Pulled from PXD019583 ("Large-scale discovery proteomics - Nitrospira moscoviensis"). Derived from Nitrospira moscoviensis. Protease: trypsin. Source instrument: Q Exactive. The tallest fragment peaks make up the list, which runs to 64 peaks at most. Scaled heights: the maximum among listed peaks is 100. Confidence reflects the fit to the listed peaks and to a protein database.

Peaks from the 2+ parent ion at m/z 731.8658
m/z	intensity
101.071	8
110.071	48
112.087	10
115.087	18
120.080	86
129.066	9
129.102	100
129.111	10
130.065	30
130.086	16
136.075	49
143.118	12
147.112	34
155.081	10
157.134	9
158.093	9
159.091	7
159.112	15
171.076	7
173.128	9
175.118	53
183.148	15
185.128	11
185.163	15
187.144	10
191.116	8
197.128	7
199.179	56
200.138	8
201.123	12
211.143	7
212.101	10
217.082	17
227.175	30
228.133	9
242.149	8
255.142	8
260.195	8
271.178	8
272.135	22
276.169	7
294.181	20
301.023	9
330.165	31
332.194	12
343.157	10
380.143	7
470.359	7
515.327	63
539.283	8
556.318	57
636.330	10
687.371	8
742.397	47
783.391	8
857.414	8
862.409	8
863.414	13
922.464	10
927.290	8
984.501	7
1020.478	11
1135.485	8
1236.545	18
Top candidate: LLTDYDWPGNIR
Reliability: high
Close rivals: none in contention
Modified residues: none | Chemical formula: C67H99N17O20 | Monoisotopic mass: 1461.7252 Da | Mass error: -5.6 ppm | Intensity explained: 31% | Cleavages seen: 5 of 11 | From protein: Acetoacetate metabolism regulatory protein AtoC (atoC, A0A0K2GCK2) | Residues: 351-362 | Protein's organism: Nitrospira moscoviensis | Observed mass: 1461.717 Da | Order taken from the database: T3-D4, Y5-D6, P8-I11
Peak assignments: Imm-R-NH3 = 112.087, Imm-Y = 136.075, y1-NH3 = 158.093, Imm-W = 159.091, y1 = 175.118, a2 = 199.179, b2 = 227.175, y2-NH3 = 271.178, LTD internal = 330.165, TDY internal = 380.143, y5 = 556.318, y6 = 742.397, y8 = 1020.478